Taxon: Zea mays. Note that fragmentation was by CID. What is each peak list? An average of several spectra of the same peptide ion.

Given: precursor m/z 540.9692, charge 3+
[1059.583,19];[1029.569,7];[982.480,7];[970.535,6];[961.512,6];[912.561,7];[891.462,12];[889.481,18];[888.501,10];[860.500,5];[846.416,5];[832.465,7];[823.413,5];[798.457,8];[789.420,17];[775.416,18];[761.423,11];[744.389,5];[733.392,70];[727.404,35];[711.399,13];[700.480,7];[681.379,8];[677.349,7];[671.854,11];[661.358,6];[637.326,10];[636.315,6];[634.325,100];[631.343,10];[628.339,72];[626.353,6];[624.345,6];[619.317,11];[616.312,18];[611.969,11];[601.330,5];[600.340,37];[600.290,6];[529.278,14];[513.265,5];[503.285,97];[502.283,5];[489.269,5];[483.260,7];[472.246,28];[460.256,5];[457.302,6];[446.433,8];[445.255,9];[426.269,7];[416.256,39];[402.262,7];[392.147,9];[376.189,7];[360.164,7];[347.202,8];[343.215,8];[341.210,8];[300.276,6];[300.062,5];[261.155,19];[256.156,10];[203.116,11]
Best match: IFPGFGLGVVMSGAIR
Chance of being right: 99%
Alternative assignments: none close
Theoretical neutral mass: 1619.8858 Da
Explained intensity: 48%
Fragment assignments: 416.26 is y4; 503.29 is y5; 634.33 is y6; 733.39 is y7; 832.47 is y8; 889.48 is y9; 1059.58 is y11; 261.16 is b2; 619.32 is b6; 789.42 is b8; 616.31 is y6-H2O; 671.85 is y14-H2O++; 761.42 is a8; 472.25 is internal-PGFGL